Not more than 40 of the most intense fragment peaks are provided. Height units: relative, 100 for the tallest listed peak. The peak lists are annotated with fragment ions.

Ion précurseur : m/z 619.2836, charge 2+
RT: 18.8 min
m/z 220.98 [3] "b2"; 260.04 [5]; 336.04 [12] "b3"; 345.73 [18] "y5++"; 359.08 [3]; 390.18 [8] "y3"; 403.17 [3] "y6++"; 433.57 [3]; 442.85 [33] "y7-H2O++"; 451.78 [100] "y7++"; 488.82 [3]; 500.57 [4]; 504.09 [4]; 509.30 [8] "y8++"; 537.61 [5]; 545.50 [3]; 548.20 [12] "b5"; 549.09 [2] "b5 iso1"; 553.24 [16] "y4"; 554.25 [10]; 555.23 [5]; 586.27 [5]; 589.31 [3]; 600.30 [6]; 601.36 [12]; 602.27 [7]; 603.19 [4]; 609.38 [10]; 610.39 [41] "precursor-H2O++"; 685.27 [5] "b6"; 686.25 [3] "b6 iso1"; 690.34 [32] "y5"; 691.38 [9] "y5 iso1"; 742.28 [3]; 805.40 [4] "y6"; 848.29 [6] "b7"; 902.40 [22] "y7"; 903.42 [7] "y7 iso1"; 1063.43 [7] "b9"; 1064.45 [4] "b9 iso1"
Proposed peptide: YGDPDHYSKR, 99%
Molecular formula: C54H76N16O18; Theoretical neutral mass: 1236.5523 Da; Cleavages seen: 7 of 9; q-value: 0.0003; Source protein: Neutral metalloproteinase (HNR31_000623, A0A7V9Z4I5); Residues: 445-454; Protein's organism: Thermaerobacillus caldiproteolyticus; Order taken from the database: Y1-G2, S8-K9

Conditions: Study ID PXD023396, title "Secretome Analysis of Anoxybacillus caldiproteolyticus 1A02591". The sample originates from Thermaerobacillus caldiproteolyticus. Proteolysis: trypsin. Tandem mass spectra were obtained on LTQ Orbitrap Elite by means of CID fragmentation. Fragment m/z values are accurate only to about 0.5.